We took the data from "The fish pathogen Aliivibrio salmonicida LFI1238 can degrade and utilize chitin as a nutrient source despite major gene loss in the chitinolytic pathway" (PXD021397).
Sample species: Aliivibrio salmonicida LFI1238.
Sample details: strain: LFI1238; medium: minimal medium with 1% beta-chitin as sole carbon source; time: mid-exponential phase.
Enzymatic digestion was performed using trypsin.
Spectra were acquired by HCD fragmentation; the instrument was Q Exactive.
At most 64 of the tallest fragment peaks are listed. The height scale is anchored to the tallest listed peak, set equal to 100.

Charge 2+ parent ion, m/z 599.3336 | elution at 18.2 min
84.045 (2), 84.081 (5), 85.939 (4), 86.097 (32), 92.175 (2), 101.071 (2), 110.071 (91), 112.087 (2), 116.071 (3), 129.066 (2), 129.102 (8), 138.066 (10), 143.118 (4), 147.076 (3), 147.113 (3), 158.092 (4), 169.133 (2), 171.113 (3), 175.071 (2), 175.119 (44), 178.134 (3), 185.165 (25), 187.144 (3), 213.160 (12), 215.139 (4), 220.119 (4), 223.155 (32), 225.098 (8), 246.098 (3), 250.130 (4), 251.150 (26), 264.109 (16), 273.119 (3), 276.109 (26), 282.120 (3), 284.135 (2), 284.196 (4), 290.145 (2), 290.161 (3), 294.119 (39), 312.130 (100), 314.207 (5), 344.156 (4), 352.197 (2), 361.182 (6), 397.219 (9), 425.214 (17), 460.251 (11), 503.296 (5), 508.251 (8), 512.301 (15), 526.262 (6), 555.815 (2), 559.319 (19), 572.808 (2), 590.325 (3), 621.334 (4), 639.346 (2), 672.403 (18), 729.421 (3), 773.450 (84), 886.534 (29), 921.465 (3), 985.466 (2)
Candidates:
* SSHITIVVADR - 0.99
Calculated monoisotopic mass: 1196.6513 Da
Error: +1.1 ppm
Backbone bonds with an ion: 10 of 10
Source protein: Large ribosomal subunit protein uL22 (rplV, B6EPT0)
Residues: 100-110
Taxon: Aliivibrio salmonicida
Observed mass: 1196.653 Da
Residues whose order the peaks leave open: none
Fragment assignments:
  86.10 L/I immonium
  110.07 H immonium
  112.09 R-NH3 immonium
  143.12 internal VA-CO
  147.08 a2+
  158.09 y1-NH3+
  171.11 internal VA
  175.07 b2+
  175.12 y1+
  185.17 internal IV-CO
  187.14 internal IT-CO
  213.16 internal IV
  215.14 internal IT
  223.16 internal HI-CO
  225.10 internal SH
  251.15 internal HI
  273.12 y2-NH3+
  284.14 a3+
  290.15 y2+
  294.12 b3-H2O+
  312.13 b3+
  314.21 internal TIV
  344.16 y3-NH3+
  352.20 internal HIT
  361.18 y3+
  397.22 a4+
  425.21 b4+
  460.25 y4+
  503.30 y9-H2O++
  508.25 b5-H2O+
  512.30 y9++
  526.26 b5+
  555.82 y10++
  559.32 y5+
  590.33 prec-H2O++
  621.33 b6-H2O+
  639.35 b6+
  672.40 y6+
  773.45 y7+
  886.53 y8+